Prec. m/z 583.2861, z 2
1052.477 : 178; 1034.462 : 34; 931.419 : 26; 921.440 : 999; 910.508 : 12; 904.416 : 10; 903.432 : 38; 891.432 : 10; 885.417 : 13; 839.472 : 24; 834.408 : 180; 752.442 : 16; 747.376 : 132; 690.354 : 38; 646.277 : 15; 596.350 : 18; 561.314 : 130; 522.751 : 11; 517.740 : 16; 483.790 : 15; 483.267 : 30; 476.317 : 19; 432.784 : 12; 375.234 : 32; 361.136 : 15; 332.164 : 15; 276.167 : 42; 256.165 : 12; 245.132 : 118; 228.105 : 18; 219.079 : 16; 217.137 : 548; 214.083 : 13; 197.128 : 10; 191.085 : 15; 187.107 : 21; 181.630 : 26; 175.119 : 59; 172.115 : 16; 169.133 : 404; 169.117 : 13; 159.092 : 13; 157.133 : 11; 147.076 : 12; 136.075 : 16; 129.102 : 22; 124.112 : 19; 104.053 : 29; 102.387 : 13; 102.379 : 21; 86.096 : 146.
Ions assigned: y(1) = 175.12; y(2) = 276.17; y(3) = 375.23; y(4) = 561.31; y(5) = 690.35; y(6) = 747.38; y(7) = 834.41; y(8) = 921.44; y(9) = 1052.48; b(2) = 245.13; b(3) = 332.16; y(8)-H2O = 903.43; y(8)-NH3 = 904.42; y(9)-H2O = 1034.46; y(9)-H2O++ = 517.74; a(2) = 217.14; int MS-CO = 191.09; int MS = 219.08; int SSGE = 361.14; Imm-L/I = 86.10; Imm-M = 104.05; Imm-W = 159.09
Proposed peptides:
#1 IMSSGEWVTR (0.99)
Modified residues: none; Formula: C50H80N14O16S; Monoisotopic mass: 1164.5597 Da; Explained intensity: 76%; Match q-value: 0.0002; Residues the ladder does not order: none

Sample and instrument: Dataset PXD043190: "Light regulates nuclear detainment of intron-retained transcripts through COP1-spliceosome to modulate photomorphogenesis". Sample from Arabidopsis thaliana. Recorded for this sample: genotype: DCS3 overexpression (HA tag); treatment: immunoprecipitation bait DCS3 (HA tag). Proteolysis was carried out with trypsin. Acquisition details: instrument Orbitrap Fusion, fragmentation HCD.